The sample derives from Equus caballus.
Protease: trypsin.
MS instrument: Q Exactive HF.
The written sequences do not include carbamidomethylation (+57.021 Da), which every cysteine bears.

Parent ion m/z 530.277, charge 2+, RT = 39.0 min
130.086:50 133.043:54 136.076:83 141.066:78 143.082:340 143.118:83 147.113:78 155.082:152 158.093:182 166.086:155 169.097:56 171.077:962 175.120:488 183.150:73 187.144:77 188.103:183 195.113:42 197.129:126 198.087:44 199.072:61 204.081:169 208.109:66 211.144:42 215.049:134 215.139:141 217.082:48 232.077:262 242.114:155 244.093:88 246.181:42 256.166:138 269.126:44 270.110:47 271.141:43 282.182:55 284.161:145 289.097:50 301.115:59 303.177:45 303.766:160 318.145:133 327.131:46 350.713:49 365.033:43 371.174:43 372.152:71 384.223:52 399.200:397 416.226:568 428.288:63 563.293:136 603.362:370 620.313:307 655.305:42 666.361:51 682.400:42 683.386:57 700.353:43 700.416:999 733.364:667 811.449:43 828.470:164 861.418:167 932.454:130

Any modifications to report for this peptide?
No, there is none to report.

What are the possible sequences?
ACQPPLAFR (98%)

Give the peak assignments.
y1 at 175.120, y5 at 603.362, y6 at 700.416, y6^2+ at 350.713, y7 at 828.470, b2 at 232.077, y1-NH3 at 158.093, y6-NH3 at 683.386, y7-NH3 at 811.449, a2 at 204.081, int. PLA at 282.182, imm(C(cam)) at 133.043

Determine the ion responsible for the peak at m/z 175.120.
The peak at m/z 175.120 is the ion y1, which here means the last residue (R), charge 1+.

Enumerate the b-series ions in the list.
b2.